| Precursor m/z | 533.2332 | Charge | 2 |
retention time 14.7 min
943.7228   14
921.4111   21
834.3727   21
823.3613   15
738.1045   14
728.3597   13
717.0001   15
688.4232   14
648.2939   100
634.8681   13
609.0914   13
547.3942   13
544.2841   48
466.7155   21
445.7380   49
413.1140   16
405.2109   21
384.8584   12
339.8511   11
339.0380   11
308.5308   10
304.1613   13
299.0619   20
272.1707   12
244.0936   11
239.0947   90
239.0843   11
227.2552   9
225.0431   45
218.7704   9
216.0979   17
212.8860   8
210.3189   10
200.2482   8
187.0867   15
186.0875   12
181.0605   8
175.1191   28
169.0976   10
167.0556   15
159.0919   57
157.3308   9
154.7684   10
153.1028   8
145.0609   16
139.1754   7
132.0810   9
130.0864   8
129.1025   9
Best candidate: SGSWNETER
Conf.: confident, 99%
Modifications: none
Elemental formula: C43H64N14O18
Monoisotopic mass: 1064.4523 Da
Explained intensity: 29%
Bond coverage: 6 of 8
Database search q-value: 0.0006
Protein: Response regulator (THSYN_15090, A0A2K8U974)
Protein positions: 208-216
Species: Candidatus Thiodictyon
Neutral mass: 1064.452 Da
Order not fixed by the main ion series: S1-G2, N5-E6
Explained peaks:
145.06: b2
159.09: immonium W
175.12: y1
304.16: y2
405.21: y3
648.29: y5
834.37: y6
921.41: y7

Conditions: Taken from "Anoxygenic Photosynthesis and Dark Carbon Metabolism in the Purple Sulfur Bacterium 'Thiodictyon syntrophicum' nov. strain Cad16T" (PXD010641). Taxonomy: Candidatus Thiodictyon syntrophicum str. Cad16. Purple sulfur bacterium str. Cad16T cultures were incubated in dialysis bags in the Lake Cadagno chemocline for three months. Samples were taken during day (light) and night (dark) to compare the proteome by label-free quantitative proteomics. The sample: strain: Cad16T; genome: GCA_002813775.1; material: cells from in situ dialysis bag culture; medium: autotrophic Pfennig's medium II; setting: Lake Cadagno chemocline, in situ. Proteins were cut into peptides with trypsin. For these measurements the instrument was Q Exactive and fragmentation was done by HCD.